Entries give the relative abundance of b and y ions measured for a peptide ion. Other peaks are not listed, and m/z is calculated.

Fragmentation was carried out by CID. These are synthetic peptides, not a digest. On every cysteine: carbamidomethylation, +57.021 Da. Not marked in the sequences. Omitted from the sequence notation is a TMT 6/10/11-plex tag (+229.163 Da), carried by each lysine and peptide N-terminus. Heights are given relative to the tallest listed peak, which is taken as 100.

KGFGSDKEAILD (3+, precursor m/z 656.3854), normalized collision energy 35
247.129 | 5 y2; 294.218 | 5 b1 2+; 396.263 | 16 b3 2+; 424.773 | 5 b4 2+; 468.289 | 5 b5 2+
516.792 | 5 y7 2+; 525.803 | 100 b6 2+; 560.293 | 11 y5; 587.428 | 5 b1; 644.450 | 11 b2
690.864 | 16 y11 2+; 704.432 | 5 b7 2+; 768.953 | 32 b8 2+; 791.518 | 5 b3; 804.472 | 68 b9 2+
848.539 | 16 b4; 861.014 | 68 b10 2+; 917.551 | 53 y6; 1050.598 | 11 b6

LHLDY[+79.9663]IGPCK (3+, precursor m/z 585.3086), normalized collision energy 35
268.657 | 3 y2 2+; 317.183 | 49 y3 2+; 343.254 | 3 b1; 345.694 | 39 y4 2+; 354.716 | 6 b4 2+
376.276 | 37 y1; 402.236 | 8 y5 2+; 476.231 | 100 b5 2+; 480.313 | 4 b2; 523.751 | 4 y6 2+
532.773 | 42 b6 2+; 536.306 | 17 y2; 561.283 | 83 b7 2+; 593.397 | 2 b3; 609.810 | 1 b8 2+
633.359 | 37 y3; 637.806 | 1 y8 2+; 689.825 | 3 b9 2+; 690.381 | 58 y4; 708.424 | 4 b4
803.465 | 2 y5; 951.454 | 6 b5; 1046.494 | 1 y6; 1064.538 | 13 b6; 1121.559 | 13 b7

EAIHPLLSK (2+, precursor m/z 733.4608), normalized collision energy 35
359.213 | 10 b1; 376.276 | 8 y1; 430.250 | 27 b2; 462.297 | 2 y6 2+; 463.308 | 15 y2
543.334 | 49 b3; 554.358 | 3 y8 2+; 576.392 | 12 y3; 680.393 | 60 b4; 689.476 | 10 y4
777.446 | 2 b5; 786.529 | 100 y5; 890.530 | 5 b6; 923.588 | 28 y6; 1003.614 | 7 b7
1036.672 | 8 y7; 1090.646 | 2 b8; 1107.709 | 9 y8

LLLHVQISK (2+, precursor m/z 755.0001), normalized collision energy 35
343.254 | 30 b1; 376.276 | 20 y1; 456.338 | 62 b2; 463.308 | 44 y2; 467.308 | 2 b6 2+
470.793 | 7 y6 2+; 527.335 | 2 y7 2+; 569.422 | 76 b3; 576.392 | 30 y3; 583.877 | 9 y8 2+
704.450 | 80 y4; 706.481 | 63 b4; 803.519 | 67 y5; 805.550 | 50 b5; 933.608 | 29 b6
940.578 | 100 y6; 1046.692 | 25 b7; 1053.662 | 43 y7; 1133.724 | 10 b8; 1166.746 | 26 y8